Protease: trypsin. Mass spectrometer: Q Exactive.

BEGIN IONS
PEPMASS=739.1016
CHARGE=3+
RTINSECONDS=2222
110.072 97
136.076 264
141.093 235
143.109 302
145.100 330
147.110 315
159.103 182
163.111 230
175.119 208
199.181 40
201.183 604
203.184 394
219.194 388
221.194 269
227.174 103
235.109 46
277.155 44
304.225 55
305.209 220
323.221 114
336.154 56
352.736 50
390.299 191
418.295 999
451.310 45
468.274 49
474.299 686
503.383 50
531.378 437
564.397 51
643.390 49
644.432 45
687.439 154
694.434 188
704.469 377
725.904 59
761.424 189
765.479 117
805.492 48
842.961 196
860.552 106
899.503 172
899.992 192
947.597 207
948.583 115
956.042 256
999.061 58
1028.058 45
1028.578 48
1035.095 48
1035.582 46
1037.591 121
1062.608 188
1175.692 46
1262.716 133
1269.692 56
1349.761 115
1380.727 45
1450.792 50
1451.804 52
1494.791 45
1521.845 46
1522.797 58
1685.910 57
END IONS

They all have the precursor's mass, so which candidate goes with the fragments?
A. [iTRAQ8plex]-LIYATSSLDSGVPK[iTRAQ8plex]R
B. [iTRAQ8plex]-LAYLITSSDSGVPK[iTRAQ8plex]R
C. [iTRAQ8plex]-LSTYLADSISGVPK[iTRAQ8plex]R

Best fit: A
For the b and y ions, the match counts are 20 for A, 12 for B and 9 for C.

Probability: 0.99
What each peak is: 418.295 = b1, 474.299 = y6²⁺, 531.378 = b2, 704.469 = y3, 136.076 = Y immonium, 305.209 = intact tag, 175.119 = y1, 947.597 = y6, 842.961 = y13²⁺, 390.299 = a1, 761.424 = y12²⁺, 694.434 = b3, 1062.608 = y7, 899.503 = y14²⁺, 687.439 = y3-NH3, 1262.716 = y9, 765.479 = b4, 1349.761 = y10, 860.552 = y5, 725.904 = y11²⁺, 336.154 = int. YAT, 1451.804 = y11+i, 352.736 = y3²⁺, 503.383 = a2, 1450.792 = y11, 1521.845 = y12, 235.109 = int. YA, 1175.692 = y8, 277.155 = int. IY